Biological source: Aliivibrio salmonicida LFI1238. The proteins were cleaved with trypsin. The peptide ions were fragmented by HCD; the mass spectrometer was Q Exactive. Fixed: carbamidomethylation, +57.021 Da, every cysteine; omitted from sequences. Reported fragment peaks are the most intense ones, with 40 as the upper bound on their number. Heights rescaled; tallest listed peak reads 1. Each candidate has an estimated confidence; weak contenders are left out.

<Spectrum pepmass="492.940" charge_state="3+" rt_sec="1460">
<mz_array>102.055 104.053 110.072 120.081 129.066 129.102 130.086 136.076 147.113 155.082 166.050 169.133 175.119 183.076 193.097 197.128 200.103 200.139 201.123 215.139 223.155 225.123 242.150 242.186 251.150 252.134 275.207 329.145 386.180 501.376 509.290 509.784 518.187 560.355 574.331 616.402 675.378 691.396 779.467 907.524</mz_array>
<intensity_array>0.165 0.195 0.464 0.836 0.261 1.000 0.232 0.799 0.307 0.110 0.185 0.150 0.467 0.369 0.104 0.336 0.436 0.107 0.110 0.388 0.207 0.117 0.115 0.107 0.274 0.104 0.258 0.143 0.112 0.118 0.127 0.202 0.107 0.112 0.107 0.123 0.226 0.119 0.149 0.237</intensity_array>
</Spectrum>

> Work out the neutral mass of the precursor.
Applying (m/z − 1.00728) × 3 yields 1475.798 Da.

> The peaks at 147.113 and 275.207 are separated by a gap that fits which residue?
Subtraction gives 128.094, which matches the residue mass of lysine (K) (128.095).

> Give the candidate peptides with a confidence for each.
AQEIQGAYDLIKK (prob. 0.99)

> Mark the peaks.
102.06 [immonium E], 129.10 [y1-H2O], 130.09 [y1-NH3], 136.08 [immonium Y], 147.11 [y1], 183.08 [b2-NH3], 200.10 [b2], 275.21 [y2], 329.15 [b3], 501.38 [y4], 509.29 [y9-H2O++], 509.78 [y9-NH3++], 616.40 [y5], 779.47 [y6], 907.52 [y8]